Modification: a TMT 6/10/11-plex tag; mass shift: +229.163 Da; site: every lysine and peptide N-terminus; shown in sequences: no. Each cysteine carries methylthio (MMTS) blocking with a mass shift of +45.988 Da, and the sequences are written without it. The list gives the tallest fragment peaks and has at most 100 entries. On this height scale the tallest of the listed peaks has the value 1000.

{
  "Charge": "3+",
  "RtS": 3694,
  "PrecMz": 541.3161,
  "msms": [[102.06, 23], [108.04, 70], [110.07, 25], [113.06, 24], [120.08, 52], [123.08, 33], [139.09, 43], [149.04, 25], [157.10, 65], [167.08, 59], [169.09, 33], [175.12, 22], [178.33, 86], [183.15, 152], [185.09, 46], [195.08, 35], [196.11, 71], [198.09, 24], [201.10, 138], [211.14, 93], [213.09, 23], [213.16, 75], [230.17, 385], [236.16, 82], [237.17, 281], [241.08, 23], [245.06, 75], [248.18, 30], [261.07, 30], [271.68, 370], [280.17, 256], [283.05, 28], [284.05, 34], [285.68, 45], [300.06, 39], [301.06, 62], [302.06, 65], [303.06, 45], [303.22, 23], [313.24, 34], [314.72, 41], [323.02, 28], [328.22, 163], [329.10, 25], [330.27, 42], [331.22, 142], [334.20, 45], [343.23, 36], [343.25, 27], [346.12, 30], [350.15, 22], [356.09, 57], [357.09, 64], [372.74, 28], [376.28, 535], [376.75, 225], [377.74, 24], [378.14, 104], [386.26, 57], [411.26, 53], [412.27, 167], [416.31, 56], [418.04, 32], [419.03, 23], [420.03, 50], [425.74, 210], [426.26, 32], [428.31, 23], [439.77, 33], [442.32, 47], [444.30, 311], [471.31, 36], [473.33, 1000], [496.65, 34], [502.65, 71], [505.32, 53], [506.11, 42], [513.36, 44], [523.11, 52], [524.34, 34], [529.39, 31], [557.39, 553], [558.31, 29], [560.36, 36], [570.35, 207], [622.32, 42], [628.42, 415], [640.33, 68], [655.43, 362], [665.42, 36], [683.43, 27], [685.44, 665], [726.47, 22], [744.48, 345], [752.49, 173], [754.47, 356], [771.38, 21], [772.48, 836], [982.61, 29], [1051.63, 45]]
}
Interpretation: TILAGSPLS[+79.9663]PK (prob. 0.99)
PTMs: phosphorylation on S9
Chemical formula: C65[13C]8H127N14[15N]2O22P
Precursor mass error: +0.4 ppm
Explained intensity: 71%
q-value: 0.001
Species: Mus musculus
Neutral mass: 1620.926 Da
Cleavage: one end was not made by the enzyme
Order not fixed by the main ion series: P7-L8
Annotation: int SP-CO at 157.10, int SP-H2O at 167.08, int PL-CO at 183.15, int SP at 185.09, int PL at 211.14, intact tag at 230.17, y2++ at 237.17, y3-H3PO4++ at 271.68, a1+ at 303.22, y4-H3PO4++ at 328.22, b1+ at 331.22, y1+ at 376.28, y5-H3PO4++ at 376.75, int PLS[+79.9663] at 378.14, a2+ at 416.31, y5++ at 425.74, b2+ at 444.30, y2+ at 473.33, a3+ at 529.39, b3+ at 557.39, y3-H2O+ at 622.32, b4+ at 628.42, y3+ at 640.33, y4-H3PO4+ at 655.43, b5+ at 685.44, a6+ at 744.48, y5-H3PO4+ at 752.49, b6-H2O+ at 754.47, b6+ at 772.48, b8+ at 982.61, b9-H3PO4+ at 1051.63

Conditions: The biological source of the sample is Mus musculus. Digestion enzyme: trypsin. The spectra were recorded on Orbitrap Fusion Lumos.